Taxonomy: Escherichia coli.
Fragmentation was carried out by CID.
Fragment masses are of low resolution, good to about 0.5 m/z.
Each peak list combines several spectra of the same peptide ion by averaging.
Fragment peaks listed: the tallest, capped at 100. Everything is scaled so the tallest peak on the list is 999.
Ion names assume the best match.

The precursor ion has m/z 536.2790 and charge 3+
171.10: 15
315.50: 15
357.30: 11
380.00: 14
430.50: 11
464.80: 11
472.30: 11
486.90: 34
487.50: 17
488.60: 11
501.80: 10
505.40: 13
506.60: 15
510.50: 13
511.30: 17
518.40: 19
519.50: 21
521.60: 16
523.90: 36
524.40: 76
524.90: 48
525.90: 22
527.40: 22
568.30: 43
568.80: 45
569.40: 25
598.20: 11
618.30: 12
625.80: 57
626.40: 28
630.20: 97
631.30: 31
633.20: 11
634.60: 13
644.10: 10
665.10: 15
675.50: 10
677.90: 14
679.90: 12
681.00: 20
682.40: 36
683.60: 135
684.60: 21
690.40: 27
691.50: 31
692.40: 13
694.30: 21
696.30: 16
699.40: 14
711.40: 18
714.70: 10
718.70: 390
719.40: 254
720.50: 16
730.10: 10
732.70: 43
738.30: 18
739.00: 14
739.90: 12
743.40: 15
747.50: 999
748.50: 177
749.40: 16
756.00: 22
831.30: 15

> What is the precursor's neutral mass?
With 1.00728 as the proton mass, (m/z − 1.00728) × 3 = 1605.815 Da.

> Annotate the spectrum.
y5 = 630.20; y8^2 = 486.90; y9^2 = 568.30; y10^2 = 625.80; y11^2 = 683.60; y12^2 = 718.70; y13^2 = 747.50; y5 M+1 = 631.30

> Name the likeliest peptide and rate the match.
IGADDYITKPFNPR - 99%

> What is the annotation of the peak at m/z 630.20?
The signal at m/z 630.20 corresponds to y5, namely the last 5 residues (PFNPR), charge 1+.

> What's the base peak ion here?
m/z 747.50 is y13^2: the last 13 residues (GADDYITKPFNPR), charge 2+.

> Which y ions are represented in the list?
y5, y8, y9, y10, y11, y12 and y13.

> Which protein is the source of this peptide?
Aerobic respiration control protein ArcA (arcA, P0A9Q1), residues 95 to 108.